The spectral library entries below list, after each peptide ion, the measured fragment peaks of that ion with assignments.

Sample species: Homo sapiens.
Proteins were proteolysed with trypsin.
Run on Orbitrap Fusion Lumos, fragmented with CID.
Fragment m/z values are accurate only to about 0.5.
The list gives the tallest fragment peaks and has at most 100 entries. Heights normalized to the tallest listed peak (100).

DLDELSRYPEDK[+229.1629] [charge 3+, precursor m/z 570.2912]
201.1 : 15 [a2]
227.0 : 3
229.1 : 9 [b2]
230.2 : 2
245.0 : 4
286.2 : 2
343.3 : 3
344.2 : 7 [b3]
350.2 : 5
358.2 : 6 [y1-H2O]
359.2 : 66 [y4(2+) or y1-NH3]
376.2 : 11 [y1]
377.1 : 2 [y1 isotope]
406.4 : 2
411.2 : 3
415.3 : 6 [b7(2+)]
431.7 : 2
440.8 : 30 [y5(2+)]
444.2 : 2
445.2 : 19 [a4]
448.7 : 5
453.3 : 2
455.3 : 5
473.2 : 13 [b4 or y2-H2O]
474.3 : 2
481.3 : 3
482.8 : 12
487.8 : 4
489.1 : 3
490.4 : 3
491.3 : 17 [y2]
492.3 : 2 [y2 isotope]
494.3 : 7
495.2 : 4
495.9 : 3
496.8 : 17 [b8(2+)]
497.7 : 2
501.3 : 2
509.5 : 4
511.1 : 2
517.2 : 2
518.9 : 27 [y6(2+)]
520.5 : 3
524.3 : 5
526.1 : 2
532.0 : 2
535.3 : 3
536.3 : 3
537.3 : 2
538.5 : 3
540.3 : 2
541.3 : 2
545.4 : 15 [b9(2+)]
546.5 : 2
547.4 : 2
548.9 : 2
550.1 : 3
552.2 : 12
553.5 : 9 [y7-H2O(2+)]
554.5 : 2
557.3 : 2
558.5 : 8
559.5 : 4
560.5 : 5
561.3 : 7
562.4 : 48 [y7(2+)]
563.3 : 2
564.2 : 7
586.3 : 17 [b5]
587.2 : 7 [b5 isotope]
590.6 : 2
603.3 : 2
610.0 : 17 [b10(2+) or y8-H2O(2+)]
610.9 : 2
618.2 : 2
619.0 : 52 [y8(2+)]
620.3 : 15 [y3]
635.0 : 3
638.2 : 3
655.3 : 3 [b6-H2O]
667.3 : 5 [b11(2+)]
673.3 : 9 [b6]
674.5 : 5 [b6 isotope]
683.4 : 28 [y9(2+)]
684.7 : 2
694.6 : 2
717.4 : 27 [y4]
718.3 : 5 [y4 isotope]
731.8 : 5
741.0 : 100 [y10(2+)]
742.2 : 3
776.6 : 2
797.4 : 2
802.6 : 3
829.4 : 20 [b7]
830.3 : 4 [b7 isotope]
965.4 : 2
984.6 : 2
992.5 : 27 [b8]
993.5 : 10 [b8 isotope]
Estimated probability: 0.99

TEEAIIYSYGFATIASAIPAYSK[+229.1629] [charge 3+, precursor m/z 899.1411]
360.2 : 1
376.2 : 5 [y1]
397.8 : 16 [y5(2+)]
454.2 : 1
463.2 : 5 [y2]
526.1 : 2
544.2 : 9 [b5]
568.8 : 1
626.4 : 8 [y3]
639.2 : 1
657.3 : 10 [b6]
658.3 : 2 [b6 isotope]
697.5 : 1
701.3 : 1
749.2 : 1
764.9 : 1
771.4 : 4 [b14-H2O(2+)]
772.4 : 2
776.5 : 3
780.3 : 2 [b14(2+)]
794.4 : 100 [y5]
795.4 : 17 [y5 isotope]
802.3 : 3 [b7-H2O]
803.6 : 3
804.5 : 1
811.6 : 2
814.4 : 3
816.0 : 6 [b15(2+)]
820.4 : 11 [b7]
829.3 : 2
830.4 : 1
831.6 : 2
832.4 : 3
841.6 : 1
846.5 : 2
850.3 : 4 [b16-H2O(2+)]
859.0 : 2
861.1 : 1
862.9 : 2
864.1 : 2
871.5 : 1
873.1 : 5
877.0 : 6
878.0 : 2
879.4 : 2
880.6 : 3
881.5 : 3
882.4 : 3
885.3 : 3
886.1 : 28 [y15-H2O(2+) or b17-H2O(2+)]
907.5 : 17 [y6]
908.5 : 3 [y6 isotope]
933.5 : 2
938.4 : 3 [y16(2+)]
942.5 : 4 [b18-H2O(2+)]
943.7 : 1
947.3 : 2
949.6 : 1
951.5 : 32 [b18(2+)]
952.4 : 3
957.3 : 1
963.7 : 2
974.1 : 4
978.4 : 3 [y7]
981.0 : 1
995.5 : 2
996.6 : 1
1010.9 : 1
1020.1 : 6 [y17(2+)]
1021.0 : 2
1029.6 : 1
1052.5 : 1
1053.4 : 1
1059.0 : 3
1062.5 : 2
1064.4 : 2
1065.6 : 2
1070.5 : 6 [b9]
1076.8 : 6
1082.6 : 3
1092.8 : 2
1095.9 : 2
1114.5 : 3
1117.2 : 4 [b21(2+)]
1127.5 : 4 [b10]
1136.6 : 2 [y9]
1146.4 : 2
1160.7 : 5 [b22(2+)]
1227.5 : 4
1244.8 : 1
1245.6 : 5
1246.6 : 2
1274.6 : 2 [b11]
1345.6 : 2 [b12]
1346.6 : 1 [b12 isotope]
1359.6 : 2
1559.7 : 1 [b14]
1883.9 : 2
1901.7 : 5
1902.4 : 2
Estimated probability: 0.99

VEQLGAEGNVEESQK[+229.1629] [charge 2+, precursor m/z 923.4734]
353.0 : 7
357.1 : 10 [b3]
376.2 : 26 [y1]
414.2 : 3
425.2 : 3
442.1 : 3 [a4]
452.1 : 5
464.2 : 3
470.3 : 5 [b4]
481.2 : 4
482.1 : 5
499.2 : 4 [a5]
504.3 : 16 [y2]
527.1 : 4
554.1 : 3
580.3 : 3 [b6-H2O]
581.3 : 8 [b6-NH3]
591.3 : 29 [y3]
592.2 : 5 [y3 isotope]
598.3 : 14 [b6]
610.4 : 3
660.3 : 3 [y10(2+)]
670.4 : 3
688.9 : 4
692.0 : 3
699.3 : 6 [a7]
709.2 : 11 [b7-H2O]
710.1 : 6 [b7-H2O isotope]
720.3 : 32 [y4]
727.3 : 27 [b7]
728.5 : 4 [b7 isotope]
733.9 : 3
736.4 : 6
745.5 : 32 [y12(2+)]
751.2 : 3
752.3 : 6
753.3 : 3
764.3 : 3
774.4 : 4
784.2 : 10 [b8]
792.0 : 6
800.5 : 23 [y13-H2O(2+)]
809.4 : 29 [y13(2+)]
826.7 : 3
831.3 : 4
842.1 : 3
849.4 : 86 [y5]
850.4 : 6 [y5 isotope]
859.3 : 4
873.7 : 3
879.0 : 4
880.4 : 4 [b9-H2O]
881.4 : 6 [b9-NH3]
895.5 : 3
897.0 : 3
898.4 : 9 [b9]
899.3 : 3 [b9 isotope]
905.7 : 17
906.5 : 5
914.5 : 20 [p-H2O(2+)]
915.4 : 3
948.4 : 30 [y6]
949.5 : 6 [y6 isotope]
952.3 : 3
963.4 : 4
979.5 : 3 [b10-H2O]
980.3 : 12 [b10-NH3]
997.4 : 34 [b10]
998.4 : 5 [b10 isotope]
1045.5 : 3 [y7-NH3]
1062.5 : 24 [y7]
1063.5 : 5 [y7 isotope]
1108.4 : 3 [b11-H2O]
1109.5 : 5 [b11-NH3]
1118.6 : 4
1119.5 : 100 [y8]
1120.5 : 20 [y8 isotope]
1126.6 : 11
1230.5 : 5 [y9-H2O]
1231.6 : 4
1237.6 : 3 [b12-H2O]
1238.7 : 4
1248.6 : 54 [y9]
1249.5 : 8 [y9 isotope]
1255.5 : 16 [b12]
1256.5 : 6 [b12 isotope]
1319.6 : 26 [y10]
1320.6 : 5 [y10 isotope]
1324.5 : 6 [b13-H2O]
1342.5 : 3 [b13]
1358.6 : 4 [y11-H2O]
1359.6 : 3
1376.7 : 48 [y11]
1377.7 : 12 [y11 isotope]
1452.6 : 6 [b14-H2O]
1453.6 : 6
1470.6 : 21 [b14]
1471.8 : 6
1489.7 : 12 [y12]
1490.7 : 4 [y12 isotope]
Estimated probability: 0.99

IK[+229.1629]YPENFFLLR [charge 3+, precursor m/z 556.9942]
175.0 : 1
227.1 : 2
230.2 : 1
288.1 : 2 [y2]
341.2 : 1
352.2 : 1
366.2 : 3 [b4(2+)]
376.3 : 2
386.3 : 7
390.1 : 2
401.3 : 4 [y3]
416.7 : 1
430.8 : 10 [b5(2+)]
443.2 : 1
465.3 : 5
466.1 : 2
470.3 : 1
471.4 : 22 [b2]
472.3 : 2 [b2 isotope]
473.9 : 2
479.2 : 4
479.9 : 3
488.0 : 5 [b6(2+)]
496.4 : 1
499.6 : 1
504.5 : 2
509.2 : 2
509.9 : 6
514.0 : 1
518.4 : 100 [y8(2+)]
519.8 : 1
521.3 : 1
523.9 : 1
537.4 : 1
539.0 : 5
539.7 : 2
541.9 : 2
547.2 : 1
548.3 : 12 [y4]
549.3 : 5 [y4 isotope]
550.4 : 1
551.2 : 4
591.3 : 1
600.0 : 20 [y9(2+)]
601.5 : 1
606.3 : 1
626.4 : 3
633.4 : 2
634.4 : 45 [b3]
635.3 : 11 [b3 isotope]
646.4 : 2
682.9 : 2
691.4 : 3 [b9(2+)]
695.4 : 7 [y5]
696.4 : 2 [y5 isotope]
747.6 : 3
748.4 : 1
764.3 : 3
778.6 : 1
809.4 : 13 [y6]
810.4 : 3 [y6 isotope]
860.5 : 2
938.5 : 4 [y7]
939.5 : 2 [y7 isotope]
957.5 : 1
1035.6 : 9 [y8]
1036.6 : 3 [y8 isotope]
Estimated probability: 0.99